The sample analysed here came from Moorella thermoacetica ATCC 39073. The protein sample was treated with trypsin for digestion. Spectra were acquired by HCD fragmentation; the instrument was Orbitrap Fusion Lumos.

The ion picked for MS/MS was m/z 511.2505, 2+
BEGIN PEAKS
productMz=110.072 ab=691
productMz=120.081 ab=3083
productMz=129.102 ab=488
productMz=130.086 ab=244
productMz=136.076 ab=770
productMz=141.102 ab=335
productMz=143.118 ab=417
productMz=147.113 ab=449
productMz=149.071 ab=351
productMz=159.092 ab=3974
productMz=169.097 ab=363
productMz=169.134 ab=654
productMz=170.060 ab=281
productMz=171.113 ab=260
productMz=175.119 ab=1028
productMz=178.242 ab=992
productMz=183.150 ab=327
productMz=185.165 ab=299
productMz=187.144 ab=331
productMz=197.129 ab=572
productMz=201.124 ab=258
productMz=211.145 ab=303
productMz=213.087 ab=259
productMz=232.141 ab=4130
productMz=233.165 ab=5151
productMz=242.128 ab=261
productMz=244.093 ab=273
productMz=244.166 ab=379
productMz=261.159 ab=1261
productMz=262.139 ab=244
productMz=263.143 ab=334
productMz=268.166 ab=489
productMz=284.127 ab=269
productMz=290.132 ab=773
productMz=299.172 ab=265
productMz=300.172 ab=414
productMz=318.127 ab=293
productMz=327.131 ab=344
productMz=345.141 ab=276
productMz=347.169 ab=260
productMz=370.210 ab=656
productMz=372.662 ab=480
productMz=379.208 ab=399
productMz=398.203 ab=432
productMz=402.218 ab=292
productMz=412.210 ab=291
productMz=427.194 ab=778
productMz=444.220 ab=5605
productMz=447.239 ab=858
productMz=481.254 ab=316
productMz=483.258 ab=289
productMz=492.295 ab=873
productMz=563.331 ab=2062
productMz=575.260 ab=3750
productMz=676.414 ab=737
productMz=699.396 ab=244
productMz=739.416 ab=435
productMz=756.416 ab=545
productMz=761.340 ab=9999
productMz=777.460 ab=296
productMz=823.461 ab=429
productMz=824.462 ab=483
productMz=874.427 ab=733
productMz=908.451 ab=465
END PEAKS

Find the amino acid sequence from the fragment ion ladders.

Charge 2+ and m/z 511.2505 put the neutral mass of the precursor at 1020.486 Da.

y ladder as read from the C-terminus, with water plus a proton (19.018) as the base:
y1 175.119: +156.101 = R
y2 232.141: +57.022 = G
y3 347.169: +115.028 = D
y4 444.220: +97.051 = P
y5 575.260: +131.040 = M
y6 761.340: +186.080 = W
y7 874.427: +113.087 = L/I
What is left from the last y ion to MH+: 147.07 = F

b series read N-terminus first; origin at a proton (1.007):
b2 261.159: +260.152 = a gap that could be F + L/I
b3 447.239: +186.080 = W

The spectrum matches FLWMPDGR, whose calculated mass is 1020.485 Da. The steps do not tell L from I, so the letters chosen there are not shown by the ladders.

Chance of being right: 99%
Interpreted peaks: y1 at 175.119 | y2 at 232.141 | y3 at 347.169 | y4 at 444.220 | y5 at 575.260 | y6 at 761.340 | y7 at 874.427 | b2 at 261.159 | b3 at 447.239 | y4-17 at 427.194 | y6-17^2 at 372.662 | a2 at 233.165 | internal PD at 213.087 | internal WM-28 at 290.132 | internal LW at 300.172 | internal WM at 318.127 | immonium F at 120.081 | immonium W at 159.092